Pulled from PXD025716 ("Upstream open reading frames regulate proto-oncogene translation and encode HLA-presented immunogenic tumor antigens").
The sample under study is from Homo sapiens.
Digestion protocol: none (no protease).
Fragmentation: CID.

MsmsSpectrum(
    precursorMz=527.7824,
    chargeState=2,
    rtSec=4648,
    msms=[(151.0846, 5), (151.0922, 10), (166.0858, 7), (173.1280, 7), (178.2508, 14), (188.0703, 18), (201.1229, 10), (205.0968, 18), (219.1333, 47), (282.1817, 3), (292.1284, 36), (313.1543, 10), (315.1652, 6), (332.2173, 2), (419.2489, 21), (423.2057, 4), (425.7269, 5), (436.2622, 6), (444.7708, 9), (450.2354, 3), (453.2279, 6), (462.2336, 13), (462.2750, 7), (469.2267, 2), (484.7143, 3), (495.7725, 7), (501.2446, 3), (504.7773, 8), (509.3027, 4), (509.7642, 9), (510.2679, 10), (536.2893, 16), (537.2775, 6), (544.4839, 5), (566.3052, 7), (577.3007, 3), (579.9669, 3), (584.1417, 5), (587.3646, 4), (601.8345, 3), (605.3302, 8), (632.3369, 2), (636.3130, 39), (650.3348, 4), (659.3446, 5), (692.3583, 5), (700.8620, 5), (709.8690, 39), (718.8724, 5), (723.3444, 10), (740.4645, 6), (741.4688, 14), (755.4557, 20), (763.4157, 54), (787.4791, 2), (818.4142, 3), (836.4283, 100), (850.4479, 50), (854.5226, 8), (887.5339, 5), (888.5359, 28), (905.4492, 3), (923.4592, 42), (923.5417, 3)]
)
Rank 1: KSFSWSISL [99%]
Mods: none; Calculated monoisotopic mass: 1053.5495 Da; Precursor mass error: +0.7 ppm; Backbone bonds with an ion: 6 of 8; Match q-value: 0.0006; Source protein: Zinc finger protein 14 (ZNF14, P17017); Protein positions: 370-378; Taxon: Homo sapiens; Neutral mass: 1053.550 Da
Fragment matches:
* 201.12 = y2-H2O
* 219.13 = y2
* 332.22 = y3
* 419.25 = y4
* 450.24 = b4
* 453.23 = b8-H2O²⁺
* 462.23 = b8²⁺
* 605.33 = y5
* 636.31 = b5
* 692.36 = y6
* 723.34 = b6
* 818.41 = b7-H2O
* 836.43 = b7
* 905.45 = b8-H2O
* 923.46 = b8
Another precursor seems to contribute: KM(ox)FIGGLSW (2+), giving y1 205.10, y2 292.13, b3 423.21, b4 536.29, y6 632.34, b6 650.33, b7 763.42, b8 850.45